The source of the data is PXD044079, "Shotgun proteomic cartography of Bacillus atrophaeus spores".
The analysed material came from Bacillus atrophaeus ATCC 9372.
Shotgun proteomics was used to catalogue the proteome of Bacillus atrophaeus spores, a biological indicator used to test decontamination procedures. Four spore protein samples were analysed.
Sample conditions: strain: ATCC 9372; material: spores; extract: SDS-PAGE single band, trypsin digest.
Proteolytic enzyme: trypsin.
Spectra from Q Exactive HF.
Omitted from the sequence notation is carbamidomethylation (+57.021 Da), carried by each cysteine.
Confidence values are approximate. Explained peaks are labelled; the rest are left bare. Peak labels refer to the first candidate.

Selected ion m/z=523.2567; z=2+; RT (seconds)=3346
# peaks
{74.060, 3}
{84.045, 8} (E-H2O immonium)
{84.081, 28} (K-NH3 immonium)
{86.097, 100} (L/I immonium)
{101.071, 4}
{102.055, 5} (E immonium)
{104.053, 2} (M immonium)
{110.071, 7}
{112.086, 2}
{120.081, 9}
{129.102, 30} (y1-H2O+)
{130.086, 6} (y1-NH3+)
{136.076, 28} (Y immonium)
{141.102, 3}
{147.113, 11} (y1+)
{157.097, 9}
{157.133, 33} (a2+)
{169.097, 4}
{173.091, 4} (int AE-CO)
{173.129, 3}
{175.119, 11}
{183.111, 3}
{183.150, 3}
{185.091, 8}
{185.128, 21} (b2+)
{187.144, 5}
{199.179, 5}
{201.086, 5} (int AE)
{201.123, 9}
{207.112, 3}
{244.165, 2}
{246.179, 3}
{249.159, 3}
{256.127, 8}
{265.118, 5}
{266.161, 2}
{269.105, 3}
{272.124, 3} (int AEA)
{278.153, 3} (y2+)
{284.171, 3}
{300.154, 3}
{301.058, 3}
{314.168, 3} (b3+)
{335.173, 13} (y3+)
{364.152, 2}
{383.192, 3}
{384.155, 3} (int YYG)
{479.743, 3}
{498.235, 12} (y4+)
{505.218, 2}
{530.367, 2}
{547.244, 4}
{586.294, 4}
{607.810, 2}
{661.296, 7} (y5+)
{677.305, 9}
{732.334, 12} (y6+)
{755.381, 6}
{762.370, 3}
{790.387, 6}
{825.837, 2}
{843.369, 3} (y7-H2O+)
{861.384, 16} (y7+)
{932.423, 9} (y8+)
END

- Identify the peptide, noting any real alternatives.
  1. LAEAYYGMK (confidence 99%)

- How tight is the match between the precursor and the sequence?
  The mass error is +3.7 ppm, as the calculated m/z is 523.2548.

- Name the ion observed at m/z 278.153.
  m/z 278.153 is due to y2+, that is, the last 2 residues (MK), charge 1+.